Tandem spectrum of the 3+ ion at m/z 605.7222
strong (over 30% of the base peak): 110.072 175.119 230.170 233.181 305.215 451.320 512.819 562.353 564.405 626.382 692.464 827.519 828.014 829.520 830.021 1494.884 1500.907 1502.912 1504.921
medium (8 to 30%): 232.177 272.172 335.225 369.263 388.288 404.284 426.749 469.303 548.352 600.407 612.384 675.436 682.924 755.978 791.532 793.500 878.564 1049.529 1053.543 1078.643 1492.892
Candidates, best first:
1. (tmtpro)-K(tmtpro)AESVQIK(tmtpro) (confidence 0.99)
Molecular formula: C63[13C]21H146N14[15N]6O22
Precursor error: +0.0 ppm
Explained intensity: 37%
Cleavages seen: 6 of 7
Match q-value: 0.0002
Protein: Bromodomain adjacent to zinc finger domain protein 2B (BAZ2B, Q9UIF8)
Taxon: Homo sapiens
Order not fixed by the main ion series: A2-E3
Peak assignments: 305.215 (intact tag), 369.263 (b1^2), 451.320 (y1), 469.303 (b3^2), 512.819 (b4^2), 562.353 (b5^2), 564.405 (y2), 626.382 (b6^2), 675.436 (y3-NH3), 682.924 (b7^2), 692.464 (y3), 791.532 (y4), 878.564 (y5), 1078.643 (y7)

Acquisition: Experimental condition: organism: Homo sapiens; influenza A virus; strain: A549; material: cells; fraction: F14. Enzyme used for proteolysis: trypsin. Ions fragmented via HCD.